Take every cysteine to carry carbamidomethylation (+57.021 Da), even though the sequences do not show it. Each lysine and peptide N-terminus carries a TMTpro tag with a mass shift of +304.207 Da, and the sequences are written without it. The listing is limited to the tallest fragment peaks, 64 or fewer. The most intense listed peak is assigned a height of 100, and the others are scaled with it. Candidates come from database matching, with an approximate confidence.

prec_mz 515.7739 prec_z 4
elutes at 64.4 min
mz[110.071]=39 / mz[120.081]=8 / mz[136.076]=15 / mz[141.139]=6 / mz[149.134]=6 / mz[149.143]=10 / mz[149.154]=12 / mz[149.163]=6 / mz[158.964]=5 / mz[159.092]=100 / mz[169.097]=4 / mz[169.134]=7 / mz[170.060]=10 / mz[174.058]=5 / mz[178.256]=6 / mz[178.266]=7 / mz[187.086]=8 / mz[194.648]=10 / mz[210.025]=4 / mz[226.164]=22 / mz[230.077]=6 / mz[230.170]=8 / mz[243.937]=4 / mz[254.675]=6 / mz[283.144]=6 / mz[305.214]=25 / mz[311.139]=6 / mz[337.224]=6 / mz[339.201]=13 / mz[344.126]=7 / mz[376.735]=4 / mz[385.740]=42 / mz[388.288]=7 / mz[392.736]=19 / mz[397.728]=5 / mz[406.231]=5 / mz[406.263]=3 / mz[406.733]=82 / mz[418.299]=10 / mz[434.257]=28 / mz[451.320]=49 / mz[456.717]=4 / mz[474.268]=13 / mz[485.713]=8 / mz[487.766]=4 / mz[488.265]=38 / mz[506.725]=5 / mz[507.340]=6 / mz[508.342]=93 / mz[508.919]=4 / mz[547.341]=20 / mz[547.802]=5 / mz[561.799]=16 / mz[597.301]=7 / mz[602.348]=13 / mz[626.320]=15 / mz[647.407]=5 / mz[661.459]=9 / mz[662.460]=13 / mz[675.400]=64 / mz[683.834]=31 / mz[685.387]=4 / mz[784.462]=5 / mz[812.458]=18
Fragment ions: immonium W (159.092); y2 (508.342); b4²⁺ (406.733); b3 (675.400); y1 (451.320); immonium H (110.071); b5²⁺ (488.265); b8²⁺ (683.834); intact tag (305.214); y1²⁺ (226.164); b2 (547.341); b4 (812.458); b6²⁺ (561.799); immonium Y (136.076); b7²⁺ (626.320); y3-NH3²⁺ (339.201); b1 (418.299); immonium F (120.081); y2²⁺ (254.675); internal-YF-CO (283.144); internal-YF (311.139); a4 (784.462); b4-H2O²⁺ (397.728); a3 (647.407)
Assignment: IEQHYFEDWGK, 0.99
Calculated monoisotopic mass: 2059.0660 Da
Mass error: +0.2 ppm
Matched intensity: 67%
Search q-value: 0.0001
Observed mass: 2059.066 Da
Order not fixed by the main ion series: none

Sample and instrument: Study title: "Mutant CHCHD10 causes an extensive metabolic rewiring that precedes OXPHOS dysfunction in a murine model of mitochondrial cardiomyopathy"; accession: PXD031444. Taxon: Mus musculus. Experimental condition: material: heart. The digestion used trypsin. The fragmentation method was HCD, and the measurements were made on Orbitrap Fusion Lumos.